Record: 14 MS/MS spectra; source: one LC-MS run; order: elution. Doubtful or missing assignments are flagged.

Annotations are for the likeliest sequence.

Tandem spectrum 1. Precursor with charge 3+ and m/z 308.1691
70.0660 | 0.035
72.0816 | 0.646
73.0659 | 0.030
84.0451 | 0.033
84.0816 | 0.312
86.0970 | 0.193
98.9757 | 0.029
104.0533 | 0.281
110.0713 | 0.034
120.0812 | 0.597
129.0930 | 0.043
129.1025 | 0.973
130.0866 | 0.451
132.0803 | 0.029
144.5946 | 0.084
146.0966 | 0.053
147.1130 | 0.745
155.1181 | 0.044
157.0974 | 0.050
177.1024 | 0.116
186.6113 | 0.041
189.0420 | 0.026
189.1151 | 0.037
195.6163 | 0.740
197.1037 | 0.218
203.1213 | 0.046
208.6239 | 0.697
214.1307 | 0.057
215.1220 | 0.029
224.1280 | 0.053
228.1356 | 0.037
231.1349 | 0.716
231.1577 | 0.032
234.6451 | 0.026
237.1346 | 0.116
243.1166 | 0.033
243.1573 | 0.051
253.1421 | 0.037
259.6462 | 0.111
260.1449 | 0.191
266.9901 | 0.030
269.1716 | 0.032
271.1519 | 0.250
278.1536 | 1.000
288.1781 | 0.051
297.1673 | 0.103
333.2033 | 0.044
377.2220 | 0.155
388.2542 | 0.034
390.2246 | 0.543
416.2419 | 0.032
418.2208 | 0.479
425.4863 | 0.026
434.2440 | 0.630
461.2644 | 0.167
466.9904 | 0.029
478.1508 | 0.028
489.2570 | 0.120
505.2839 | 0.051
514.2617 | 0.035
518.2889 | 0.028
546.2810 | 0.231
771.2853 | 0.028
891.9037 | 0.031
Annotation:
147.1130  y1 +K
278.1536  y2 +M
377.2220  y3 +V
189.1151  y3^2
434.2440  y4 +G
505.2839  y5 +A
253.1421  y5^2
214.1307  b2 +GR
271.1519  b3 +G
418.2208  b4 +F
489.2570  b5 +A
546.2810  b6 +G
129.1025  y1-H2O
130.0866  y1-NH3
260.1449  y2-H2O
197.1037  b2-NH3
243.1573  a3
390.2246  a4
461.2644  a5
157.0974  internal-GV
228.1356  internal-AGV
72.0816  immonium V
84.0816  immonium K-NH3
104.0533  immonium M
120.0812  immonium F
Peptide: GRGFAGVMK [high, 99%]
Bonds covered: 7 of 8

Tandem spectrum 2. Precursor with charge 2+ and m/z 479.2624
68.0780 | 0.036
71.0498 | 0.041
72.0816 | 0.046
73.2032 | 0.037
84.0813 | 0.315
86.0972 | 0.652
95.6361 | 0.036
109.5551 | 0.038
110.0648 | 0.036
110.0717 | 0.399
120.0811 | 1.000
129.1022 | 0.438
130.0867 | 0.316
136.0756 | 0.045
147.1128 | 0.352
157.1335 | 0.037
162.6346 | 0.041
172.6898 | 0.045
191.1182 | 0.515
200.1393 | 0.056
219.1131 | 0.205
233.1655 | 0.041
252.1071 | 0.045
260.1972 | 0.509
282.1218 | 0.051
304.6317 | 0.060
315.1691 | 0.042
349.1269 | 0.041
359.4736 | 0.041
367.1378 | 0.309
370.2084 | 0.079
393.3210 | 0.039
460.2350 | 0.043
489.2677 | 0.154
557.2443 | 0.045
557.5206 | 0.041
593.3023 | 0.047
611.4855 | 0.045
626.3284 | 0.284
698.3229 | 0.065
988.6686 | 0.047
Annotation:
147.1128  y1 +K
260.1972  y2 +L
489.2677  y4 +ND
626.3284  y5 +H
370.2084  y6^2 +I
219.1131  b2 +AF
698.3229  b6
129.1022  y1-H2O
130.0867  y1-NH3
191.1182  a2
252.1071  internal-HN
367.1378  internal-HND
84.0813  immonium K-NH3
86.0972  immonium L/I
110.0717  immonium H
120.0811  immonium F
Peptide: AFIHNDLK [high, 98%]
Bonds covered: 5 of 7

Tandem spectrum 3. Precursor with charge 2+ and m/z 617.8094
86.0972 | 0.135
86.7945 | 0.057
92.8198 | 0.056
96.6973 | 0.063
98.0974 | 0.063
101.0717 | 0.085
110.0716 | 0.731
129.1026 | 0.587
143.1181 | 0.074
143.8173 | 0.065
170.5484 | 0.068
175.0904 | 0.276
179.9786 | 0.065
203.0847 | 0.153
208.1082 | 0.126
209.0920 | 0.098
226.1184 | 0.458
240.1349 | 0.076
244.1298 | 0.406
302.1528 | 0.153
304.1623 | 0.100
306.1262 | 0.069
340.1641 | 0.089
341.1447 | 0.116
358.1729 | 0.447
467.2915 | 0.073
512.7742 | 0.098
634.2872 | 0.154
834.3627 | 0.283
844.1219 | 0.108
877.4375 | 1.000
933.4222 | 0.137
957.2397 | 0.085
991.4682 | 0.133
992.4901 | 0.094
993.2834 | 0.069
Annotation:
304.1623  y2 +ER
877.4375  y7
244.1298  b2 +DK
358.1729  b3 +N
226.1184  b2-H2O
340.1641  b3-H2O
341.1447  b3-NH3
86.0972  immonium L/I
Peptide: DKNPYALEER [medium, 80%]

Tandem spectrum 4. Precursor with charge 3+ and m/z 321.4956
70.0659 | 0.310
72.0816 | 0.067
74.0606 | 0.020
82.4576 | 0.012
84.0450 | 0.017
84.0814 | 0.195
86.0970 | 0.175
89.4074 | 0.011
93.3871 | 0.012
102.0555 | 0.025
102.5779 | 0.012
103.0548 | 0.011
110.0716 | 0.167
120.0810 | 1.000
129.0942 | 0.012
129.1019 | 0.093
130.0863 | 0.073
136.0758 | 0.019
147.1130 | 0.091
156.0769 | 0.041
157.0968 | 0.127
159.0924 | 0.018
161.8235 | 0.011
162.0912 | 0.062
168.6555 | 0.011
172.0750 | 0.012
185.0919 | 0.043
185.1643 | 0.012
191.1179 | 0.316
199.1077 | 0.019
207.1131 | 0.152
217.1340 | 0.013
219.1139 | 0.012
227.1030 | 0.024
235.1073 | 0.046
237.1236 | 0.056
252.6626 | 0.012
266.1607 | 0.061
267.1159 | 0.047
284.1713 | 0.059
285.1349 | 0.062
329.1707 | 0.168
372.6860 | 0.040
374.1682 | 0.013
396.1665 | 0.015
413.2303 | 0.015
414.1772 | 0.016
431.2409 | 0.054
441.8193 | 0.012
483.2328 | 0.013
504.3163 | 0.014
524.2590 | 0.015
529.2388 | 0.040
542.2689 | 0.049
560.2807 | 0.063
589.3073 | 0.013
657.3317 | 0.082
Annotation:
147.1130  y1 +K
74.0606  y1^2
284.1713  y2 +H
431.2409  y3 +F
560.2807  y4 +E
657.3317  y5 +P
329.1707  y5^2
372.6860  y6^2 +S
219.1139  b2 +AF
129.1019  y1-H2O
130.0863  y1-NH3
266.1607  y2-H2O
413.2303  y3-H2O
542.2689  y4-H2O
191.1179  a2
157.0968  internal-SP-CO
185.0919  internal-SP
199.1077  internal-PE-CO
207.1131  internal-FS-CO
227.1030  internal-PE
235.1073  internal-FS
285.1349  internal-FH
374.1682  internal-PEF
396.1665  internal-EFH-H2O
414.1772  internal-EFH
70.0659  immonium P
84.0450  immonium E-H2O
84.0814  immonium K-NH3
102.0555  immonium E
110.0716  immonium H
120.0810  immonium F
Peptide: AFSPEFHK [high, 99%]
Bonds covered: 6 of 7

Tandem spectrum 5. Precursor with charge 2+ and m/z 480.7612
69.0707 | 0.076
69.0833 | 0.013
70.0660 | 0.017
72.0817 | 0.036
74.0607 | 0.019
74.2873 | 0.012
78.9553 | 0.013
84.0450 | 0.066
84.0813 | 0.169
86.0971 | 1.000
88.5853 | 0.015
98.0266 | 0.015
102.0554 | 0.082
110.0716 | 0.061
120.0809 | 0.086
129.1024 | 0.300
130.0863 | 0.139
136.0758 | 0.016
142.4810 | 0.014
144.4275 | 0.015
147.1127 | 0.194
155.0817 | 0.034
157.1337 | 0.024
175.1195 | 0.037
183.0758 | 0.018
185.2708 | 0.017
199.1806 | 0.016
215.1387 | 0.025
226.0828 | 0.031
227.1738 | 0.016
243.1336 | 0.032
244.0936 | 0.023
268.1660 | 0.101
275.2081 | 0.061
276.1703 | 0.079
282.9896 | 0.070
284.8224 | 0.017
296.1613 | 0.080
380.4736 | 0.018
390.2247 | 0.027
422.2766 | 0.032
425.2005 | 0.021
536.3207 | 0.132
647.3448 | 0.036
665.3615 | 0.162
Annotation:
147.1127  y1 +K
275.2081  y2 +K
422.2766  y3 +F
536.3207  y4 +N
665.3615  y5 +E
183.0758  b2 +(pyro)-QA
296.1613  b3 +I
425.2005  b4 +E
129.1024  y1-H2O
130.0863  y1-NH3
647.3448  y5-H2O
84.0450  a1
155.0817  a2
268.1660  a3
215.1387  internal-IE-CO
226.0828  internal-EN-H2O
243.1336  internal-IE
244.0936  internal-EN
276.1703  internal-FK
84.0813  immonium K-NH3
86.0971  immonium L/I
102.0554  immonium E
120.0809  immonium F
Peptide: (pyro)-QAIENFKK [high, 99%]
Bonds covered: 6 of 7

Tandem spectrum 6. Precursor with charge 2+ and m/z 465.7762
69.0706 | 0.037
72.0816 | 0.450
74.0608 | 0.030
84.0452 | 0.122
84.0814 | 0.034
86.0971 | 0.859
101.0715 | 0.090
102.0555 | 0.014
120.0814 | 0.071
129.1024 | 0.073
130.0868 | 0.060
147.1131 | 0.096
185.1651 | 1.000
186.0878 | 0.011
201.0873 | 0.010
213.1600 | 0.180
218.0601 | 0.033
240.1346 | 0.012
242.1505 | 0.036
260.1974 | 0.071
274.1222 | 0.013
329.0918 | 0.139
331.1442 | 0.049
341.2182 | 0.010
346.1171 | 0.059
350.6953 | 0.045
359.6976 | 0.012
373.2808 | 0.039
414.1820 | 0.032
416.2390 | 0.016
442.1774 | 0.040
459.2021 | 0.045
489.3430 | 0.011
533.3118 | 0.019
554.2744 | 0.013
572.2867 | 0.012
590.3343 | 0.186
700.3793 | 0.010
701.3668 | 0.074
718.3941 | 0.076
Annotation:
147.1131  y1 +K
260.1974  y2 +L
373.2808  y3 +L
533.3118  y4 +C(cam)
590.3343  y5 +G
718.3941  y6 +Q
359.6976  y6^2
416.2390  y7^2 +I
213.1600  b2 +VI
341.2182  b3 +Q
129.1024  y1-H2O
130.0868  y1-NH3
701.3668  y6-NH3
185.1651  a2
186.0878  internal-QG
218.0601  internal-GC(cam)
242.1505  internal-IQ
274.1222  internal-C(cam)L
331.1442  internal-GC(cam)L
346.1171  internal-QGC(cam)
459.2021  internal-IQGC(cam)
72.0816  immonium V
84.0452  immonium Q-NH3
84.0814  immonium K-NH3
86.0971  immonium L/I
101.0715  immonium Q
Peptide: VIQGC(cam)LLK [high, 99%]
Bonds covered: 7 of 7

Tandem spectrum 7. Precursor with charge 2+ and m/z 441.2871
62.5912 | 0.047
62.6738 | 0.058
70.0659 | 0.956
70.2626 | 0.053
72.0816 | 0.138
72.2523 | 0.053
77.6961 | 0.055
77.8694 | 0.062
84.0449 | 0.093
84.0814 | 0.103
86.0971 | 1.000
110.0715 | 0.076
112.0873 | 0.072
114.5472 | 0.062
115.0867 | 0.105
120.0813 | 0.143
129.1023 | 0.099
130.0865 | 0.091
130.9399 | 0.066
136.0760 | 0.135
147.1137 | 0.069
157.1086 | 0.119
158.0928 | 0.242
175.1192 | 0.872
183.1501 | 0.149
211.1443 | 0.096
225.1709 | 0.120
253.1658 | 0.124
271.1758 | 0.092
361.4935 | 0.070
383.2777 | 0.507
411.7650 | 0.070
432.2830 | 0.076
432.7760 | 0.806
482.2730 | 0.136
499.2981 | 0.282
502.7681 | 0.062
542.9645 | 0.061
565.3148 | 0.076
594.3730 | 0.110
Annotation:
175.1192  y1 +R
499.2981  y4 +PNL
383.2777  b3 +RLL
594.3730  b5 +PN
157.1086  y1-H2O
158.0928  y1-NH3
271.1758  y2-NH3
482.2730  y4-NH3
253.1658  b2-NH3
432.2830  parent-H2O^2
432.7760  parent-NH3^2
183.1501  internal-LP-CO
211.1443  internal-LP
70.0659  immonium P
86.0971  immonium L/I
112.0873  immonium R-NH3
Peptide: RLLPNLR [fairly high, 85%]
Bonds covered: 3 of 6

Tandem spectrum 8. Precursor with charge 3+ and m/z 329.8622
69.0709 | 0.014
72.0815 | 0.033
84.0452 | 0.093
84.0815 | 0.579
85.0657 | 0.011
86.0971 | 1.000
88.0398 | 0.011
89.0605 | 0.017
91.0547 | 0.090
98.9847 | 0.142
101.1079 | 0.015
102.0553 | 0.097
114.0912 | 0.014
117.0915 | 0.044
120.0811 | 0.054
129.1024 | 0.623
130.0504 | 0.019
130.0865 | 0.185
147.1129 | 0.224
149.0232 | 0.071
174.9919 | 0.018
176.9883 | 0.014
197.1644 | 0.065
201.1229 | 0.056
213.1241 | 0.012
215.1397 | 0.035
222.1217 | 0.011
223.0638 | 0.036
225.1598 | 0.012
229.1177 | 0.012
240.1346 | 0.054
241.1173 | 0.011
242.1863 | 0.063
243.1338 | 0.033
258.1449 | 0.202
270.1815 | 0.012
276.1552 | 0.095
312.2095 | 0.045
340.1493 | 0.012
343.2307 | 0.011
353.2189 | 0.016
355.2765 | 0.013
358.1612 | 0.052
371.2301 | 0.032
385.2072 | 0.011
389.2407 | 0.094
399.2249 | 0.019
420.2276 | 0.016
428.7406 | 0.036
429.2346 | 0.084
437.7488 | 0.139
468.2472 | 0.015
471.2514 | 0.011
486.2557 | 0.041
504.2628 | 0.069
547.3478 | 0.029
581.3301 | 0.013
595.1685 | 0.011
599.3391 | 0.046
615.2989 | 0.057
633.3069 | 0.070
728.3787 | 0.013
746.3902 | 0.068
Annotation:
147.1129  y1 +K
276.1552  y2 +E
389.2407  y3 +L
504.2628  y4 +D
633.3069  y5 +E
746.3902  y6 +I
437.7488  y7^2 +K
242.1863  b2 +LK
355.2765  b3 +I
599.3391  b5 +ED
129.1024  y1-H2O
130.0865  y1-NH3
258.1449  y2-H2O
371.2301  y3-H2O
486.2557  y4-H2O
615.2989  y5-H2O
728.3787  y6-H2O
428.7406  y7-H2O^2
429.2346  y7-NH3^2
225.1598  b2-NH3
581.3301  b5-H2O
201.1229  internal-DL-CO
215.1397  internal-IE-CO
229.1177  internal-DL
243.1338  internal-IE
340.1493  internal-IED-H2O
358.1612  internal-IED
84.0452  immonium E-H2O
84.0815  immonium K-NH3
86.0971  immonium L/I
88.0398  immonium D
101.1079  immonium K
102.0553  immonium E
Peptide: LKIEDLEK [high, 99%]
Bonds covered: 7 of 7

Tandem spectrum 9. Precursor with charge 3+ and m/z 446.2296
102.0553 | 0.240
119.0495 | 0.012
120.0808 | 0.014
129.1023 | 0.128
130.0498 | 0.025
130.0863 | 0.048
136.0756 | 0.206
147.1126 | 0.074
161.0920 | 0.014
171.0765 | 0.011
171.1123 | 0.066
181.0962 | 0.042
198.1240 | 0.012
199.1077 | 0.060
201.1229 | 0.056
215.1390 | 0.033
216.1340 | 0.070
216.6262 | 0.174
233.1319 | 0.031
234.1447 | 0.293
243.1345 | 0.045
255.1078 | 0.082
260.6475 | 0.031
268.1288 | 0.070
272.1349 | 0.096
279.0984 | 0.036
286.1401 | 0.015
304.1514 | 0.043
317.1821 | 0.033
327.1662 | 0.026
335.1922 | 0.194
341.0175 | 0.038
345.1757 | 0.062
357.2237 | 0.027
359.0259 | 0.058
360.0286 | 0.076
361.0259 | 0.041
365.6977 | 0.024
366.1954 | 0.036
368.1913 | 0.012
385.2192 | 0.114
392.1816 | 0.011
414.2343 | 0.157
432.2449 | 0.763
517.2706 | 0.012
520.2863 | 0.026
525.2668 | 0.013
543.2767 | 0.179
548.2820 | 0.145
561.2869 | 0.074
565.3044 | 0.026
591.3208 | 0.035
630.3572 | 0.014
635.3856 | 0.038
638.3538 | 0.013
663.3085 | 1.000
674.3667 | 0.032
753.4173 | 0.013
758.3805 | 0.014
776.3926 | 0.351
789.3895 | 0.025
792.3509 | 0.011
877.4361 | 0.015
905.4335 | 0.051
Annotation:
147.1126  y1 +K
234.1447  y2 +S
335.1922  y3 +T
432.2449  y4 +P
216.6262  y4^2
561.2869  y5 +E
674.3667  y6 +L
272.1349  b2 +DR
385.2192  b3 +L
548.2820  b4 +Y
663.3085  b5 +D
776.3926  b6 +L
905.4335  b7 +E
129.1023  y1-H2O
130.0863  y1-NH3
216.1340  y2-H2O
317.1821  y3-H2O
414.2343  y4-H2O
543.2767  y5-H2O
255.1078  b2-NH3
368.1913  b3-NH3
758.3805  b6-H2O
357.2237  a3
520.2863  a4
877.4361  a7
171.1123  internal-PT-CO
181.0962  internal-PT-H2O
199.1077  internal-PT
215.1390  internal-LE-CO
243.1345  internal-LE
268.1288  internal-PTS-H2O
279.0984  internal-YD
286.1401  internal-PTS
392.1816  internal-LYD
102.0553  immonium E
136.0756  immonium Y
Peptide: DRLYDLEPTSK [high, 99%]
Bonds covered: 9 of 10

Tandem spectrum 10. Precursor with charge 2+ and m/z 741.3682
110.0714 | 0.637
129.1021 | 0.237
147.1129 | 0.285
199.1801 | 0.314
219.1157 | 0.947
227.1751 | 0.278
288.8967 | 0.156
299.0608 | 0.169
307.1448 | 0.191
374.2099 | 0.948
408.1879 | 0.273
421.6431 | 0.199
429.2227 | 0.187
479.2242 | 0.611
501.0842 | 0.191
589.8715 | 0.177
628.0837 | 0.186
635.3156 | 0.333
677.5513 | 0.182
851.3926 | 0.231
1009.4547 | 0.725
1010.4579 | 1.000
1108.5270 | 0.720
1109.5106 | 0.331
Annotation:
147.1129  y1 +K
307.1448  y2 +C(cam)
408.1879  y3 +T
479.2242  y4 +A
635.3156  y6 +GV
851.3926  y8 +SE
1009.4547  y10 +GT
1108.5270  y11 +V
227.1751  b2 +LL
374.2099  b3 +M(ox)
129.1021  y1-H2O
199.1801  a2
Peptide: LLM(ox)VGTSEGVATC(cam)K [high, 99%]
Bonds covered: 9 of 13

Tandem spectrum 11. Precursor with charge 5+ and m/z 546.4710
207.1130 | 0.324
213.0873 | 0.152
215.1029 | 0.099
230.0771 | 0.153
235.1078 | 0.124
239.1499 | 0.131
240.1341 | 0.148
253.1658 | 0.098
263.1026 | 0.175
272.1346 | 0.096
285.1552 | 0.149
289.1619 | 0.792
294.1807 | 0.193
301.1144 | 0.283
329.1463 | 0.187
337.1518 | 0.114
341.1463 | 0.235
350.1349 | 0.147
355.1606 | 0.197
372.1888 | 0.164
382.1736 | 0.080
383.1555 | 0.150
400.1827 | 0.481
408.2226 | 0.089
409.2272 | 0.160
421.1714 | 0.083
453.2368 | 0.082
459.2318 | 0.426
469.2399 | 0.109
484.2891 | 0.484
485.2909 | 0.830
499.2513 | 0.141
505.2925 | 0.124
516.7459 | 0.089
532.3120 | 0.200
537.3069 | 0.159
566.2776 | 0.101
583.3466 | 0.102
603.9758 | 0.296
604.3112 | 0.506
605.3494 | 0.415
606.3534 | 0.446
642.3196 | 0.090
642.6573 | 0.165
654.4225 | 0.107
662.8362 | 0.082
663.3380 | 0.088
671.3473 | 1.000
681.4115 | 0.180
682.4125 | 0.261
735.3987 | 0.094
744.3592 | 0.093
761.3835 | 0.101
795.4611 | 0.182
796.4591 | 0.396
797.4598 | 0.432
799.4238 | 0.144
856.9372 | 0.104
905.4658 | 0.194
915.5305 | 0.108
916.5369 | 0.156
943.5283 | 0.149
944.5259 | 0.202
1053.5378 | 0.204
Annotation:
289.1619  y2 +NR
459.2318  y7^2
516.7459  y8^2 +D
566.2776  y9^2 +V
671.3473  y11^2 +PI
735.3987  y12^2 +K
799.4238  y13^2 +Q
856.9372  y14^2 +D
905.4658  y15^2 +P
603.9758  y15^3
642.3196  y16^3 +D
215.1029  b2 +VD
329.1463  b3 +N
400.1827  b4 +A
499.2513  b5 +V
272.1346  y2-NH3
662.8362  y11-NH3^2
382.1736  b4-H2O
383.1555  b4-NH3
372.1888  a4
285.1552  internal-NAV
301.1144  internal-DNA
341.1463  internal-PDQ
350.1349  internal-SFD
421.1714  internal-ASFD
469.2399  internal-PDQK
604.3112  y15^3 M+1
642.6573  y16^3 M+1
663.3380  y11-NH3^2 M+1
Peptide: VDNAVASFDPDQKPIVDKNDRDNR [high, 99%]
Bonds covered: 14 of 23

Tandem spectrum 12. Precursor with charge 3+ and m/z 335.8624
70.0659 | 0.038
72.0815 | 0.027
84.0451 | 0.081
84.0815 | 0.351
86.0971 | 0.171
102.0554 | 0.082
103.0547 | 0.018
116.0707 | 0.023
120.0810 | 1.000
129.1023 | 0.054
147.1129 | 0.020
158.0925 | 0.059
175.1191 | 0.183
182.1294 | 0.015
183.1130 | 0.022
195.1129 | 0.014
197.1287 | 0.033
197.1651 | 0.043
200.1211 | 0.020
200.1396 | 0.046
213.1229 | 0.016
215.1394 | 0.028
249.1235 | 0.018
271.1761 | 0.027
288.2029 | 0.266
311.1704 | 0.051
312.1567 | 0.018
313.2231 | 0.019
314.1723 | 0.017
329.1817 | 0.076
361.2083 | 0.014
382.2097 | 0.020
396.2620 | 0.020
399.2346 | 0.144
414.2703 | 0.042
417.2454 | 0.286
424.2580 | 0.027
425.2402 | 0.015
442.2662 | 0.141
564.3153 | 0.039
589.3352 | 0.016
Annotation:
175.1191  y1 +R
288.2029  y2 +L
417.2454  y3 +E
564.3153  y4 +F
200.1396  b2 +KA
329.1817  b3 +E
442.2662  b4 +L
589.3352  b5 +F
158.0925  y1-NH3
271.1761  y2-NH3
399.2346  y3-H2O
200.1211  y3-H2O^2
182.1294  b2-H2O
183.1130  b2-NH3
311.1704  b3-H2O
312.1567  b3-NH3
424.2580  b4-H2O
425.2402  b4-NH3
213.1229  b4-NH3^2
414.2703  a4
314.1723  internal-AEL
84.0451  immonium E-H2O
84.0815  immonium K-NH3
86.0971  immonium L/I
102.0554  immonium E
120.0810  immonium F
Peptide: KAELFELR [high, 99%]
Bonds covered: 6 of 7

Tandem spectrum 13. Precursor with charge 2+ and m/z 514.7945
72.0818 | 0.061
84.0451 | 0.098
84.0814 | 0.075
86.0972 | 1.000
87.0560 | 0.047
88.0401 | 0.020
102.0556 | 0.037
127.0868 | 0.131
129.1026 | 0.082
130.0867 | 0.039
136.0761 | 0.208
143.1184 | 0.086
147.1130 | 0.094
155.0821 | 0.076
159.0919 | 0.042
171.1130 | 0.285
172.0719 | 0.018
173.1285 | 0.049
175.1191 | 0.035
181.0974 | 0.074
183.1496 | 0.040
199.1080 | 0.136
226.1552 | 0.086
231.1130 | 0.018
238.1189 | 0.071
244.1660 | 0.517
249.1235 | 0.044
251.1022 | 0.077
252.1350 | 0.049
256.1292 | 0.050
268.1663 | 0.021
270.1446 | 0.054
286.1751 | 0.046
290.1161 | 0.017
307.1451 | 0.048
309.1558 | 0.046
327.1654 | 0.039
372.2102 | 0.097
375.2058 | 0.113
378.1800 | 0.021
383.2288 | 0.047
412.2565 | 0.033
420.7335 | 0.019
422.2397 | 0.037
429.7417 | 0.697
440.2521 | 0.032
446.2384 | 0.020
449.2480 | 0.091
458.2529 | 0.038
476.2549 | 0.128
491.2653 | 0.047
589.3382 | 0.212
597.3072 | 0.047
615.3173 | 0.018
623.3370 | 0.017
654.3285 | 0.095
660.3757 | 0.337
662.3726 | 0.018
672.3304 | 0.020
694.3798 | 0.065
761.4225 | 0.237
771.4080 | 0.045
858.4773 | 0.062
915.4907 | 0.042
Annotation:
147.1130  y1 +K
244.1660  y2 +P
375.2058  y3 +M
476.2549  y4 +T
589.3382  y5 +L
660.3757  y6 +A
761.4225  y7 +T
858.4773  y8 +P
429.7417  y8^2
915.4907  y9 +G
458.2529  y9^2
171.1130  b2 +IG
268.1663  b3 +P
440.2521  b5 +TA
129.1026  y1-H2O
130.0867  y1-NH3
226.1552  y2-H2O
372.2102  y7-H2O^2
420.7335  y8-H2O^2
449.2480  y9-H2O^2
422.2397  b5-H2O
143.1184  a2
412.2565  a5
127.0868  internal-GP-CO
155.0821  internal-GP
181.0974  internal-PT-H2O
199.1080  internal-PT
238.1189  internal-GPT-H2O
252.1350  internal-PTA-H2O
256.1292  internal-GPT
270.1446  internal-PTA
286.1751  internal-TAL
327.1654  internal-GPTA
383.2288  internal-PTAL
615.3173  internal-PTALTM
84.0814  immonium K-NH3
86.0972  immonium L/I
Peptide: IGPTALTMPK [high, 99%]
Bonds covered: 9 of 9

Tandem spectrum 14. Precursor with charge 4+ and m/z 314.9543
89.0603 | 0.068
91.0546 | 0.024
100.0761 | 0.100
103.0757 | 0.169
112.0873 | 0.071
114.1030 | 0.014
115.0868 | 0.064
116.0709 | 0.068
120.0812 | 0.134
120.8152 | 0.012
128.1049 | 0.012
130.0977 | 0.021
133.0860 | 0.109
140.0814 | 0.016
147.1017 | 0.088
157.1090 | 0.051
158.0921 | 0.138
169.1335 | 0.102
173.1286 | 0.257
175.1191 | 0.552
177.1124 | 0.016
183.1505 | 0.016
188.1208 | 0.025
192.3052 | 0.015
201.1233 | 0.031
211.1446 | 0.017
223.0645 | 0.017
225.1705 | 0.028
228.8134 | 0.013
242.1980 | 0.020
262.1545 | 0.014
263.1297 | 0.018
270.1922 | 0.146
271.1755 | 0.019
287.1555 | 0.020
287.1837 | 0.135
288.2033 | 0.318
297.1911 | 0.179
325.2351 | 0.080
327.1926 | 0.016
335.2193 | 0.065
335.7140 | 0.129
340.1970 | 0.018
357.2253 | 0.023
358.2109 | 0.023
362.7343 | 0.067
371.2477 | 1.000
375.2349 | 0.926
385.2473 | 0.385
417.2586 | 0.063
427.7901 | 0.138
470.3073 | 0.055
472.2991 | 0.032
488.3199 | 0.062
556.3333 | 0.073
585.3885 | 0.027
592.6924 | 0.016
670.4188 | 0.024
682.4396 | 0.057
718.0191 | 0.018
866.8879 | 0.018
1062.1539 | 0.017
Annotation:
175.1191  y1 +R
288.2033  y2 +L
375.2349  y3 +S
188.1208  y3^2
488.3199  y4 +L
270.1922  b2 +RL
417.2586  b3 +F
287.1837  b4^2 +R
670.4188  b5 +P
335.7140  b5^2
385.2473  b6^2 +V
157.1090  y1-H2O
158.0921  y1-NH3
271.1755  y2-NH3
357.2253  y3-H2O
358.2109  y3-NH3
470.3073  y4-H2O
556.3333  b4-NH3
327.1926  b5-NH3^2
242.1980  a2
173.1286  internal-LS-CO
201.1233  internal-LS
112.0873  immonium R-NH3
120.0812  immonium F
Peptide: RLFRPVLSLR [high, 99%]
Bonds covered: 8 of 9

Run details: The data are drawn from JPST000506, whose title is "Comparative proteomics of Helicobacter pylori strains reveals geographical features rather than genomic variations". Sample details: organism: Helicobacter pylori. The proteins underwent trypsin digestion.